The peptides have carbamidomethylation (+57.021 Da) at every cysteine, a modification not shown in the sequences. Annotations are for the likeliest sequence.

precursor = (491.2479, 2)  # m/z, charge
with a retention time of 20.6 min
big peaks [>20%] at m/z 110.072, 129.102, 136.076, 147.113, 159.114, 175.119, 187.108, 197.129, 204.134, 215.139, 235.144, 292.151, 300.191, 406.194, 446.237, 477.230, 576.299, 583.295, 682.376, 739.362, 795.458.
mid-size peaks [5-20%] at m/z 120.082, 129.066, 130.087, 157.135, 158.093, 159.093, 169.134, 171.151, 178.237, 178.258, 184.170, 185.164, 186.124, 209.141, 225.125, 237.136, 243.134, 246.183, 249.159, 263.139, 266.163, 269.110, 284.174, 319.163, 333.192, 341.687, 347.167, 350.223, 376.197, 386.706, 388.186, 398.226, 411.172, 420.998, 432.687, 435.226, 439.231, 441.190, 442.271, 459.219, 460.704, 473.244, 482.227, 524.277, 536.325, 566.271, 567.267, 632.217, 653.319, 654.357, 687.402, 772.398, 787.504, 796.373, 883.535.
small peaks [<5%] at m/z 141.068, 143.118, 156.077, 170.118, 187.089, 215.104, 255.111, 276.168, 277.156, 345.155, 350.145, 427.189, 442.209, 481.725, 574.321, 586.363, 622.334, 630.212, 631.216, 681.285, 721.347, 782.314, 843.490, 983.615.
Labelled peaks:
- y1 +K, 147.113
- y2 +G, 204.134
- y3 +D, 319.163
- y5 +AS, 477.230
- y7 +YV, 739.362
- b2 +EI, 243.134
- b3 +Y, 406.194
- b5 +VA, 576.299
- y1-H2O, 129.102
- y1-NH3, 130.087
- y2-H2O, 186.124
- y2-NH3, 187.108
- y5-H2O, 459.219
- y7-H2O, 721.347
- b2-H2O, 225.125
- b3-H2O, 388.186
- a2, 215.139
- Imm-Y, 136.076
Match: EIYVASDGK
Estimated confidence: confident, 99%
Precursor mass error: -0.2 ppm | Share of listed intensity explained: 40% | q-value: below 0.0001
Likely also present: SVLVHVGDR (2+, m/z 491.28): y1 175.119, b3 300.191, y3 347.167, y4 446.237, y5 583.295

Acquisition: Material from Moorella thermoacetica ATCC 39073 was analysed. Conditions of this sample: strain: ATCC 39073. Proteolysis was carried out with trypsin. Fragment spectra were generated by HCD and measured on Orbitrap Fusion Lumos.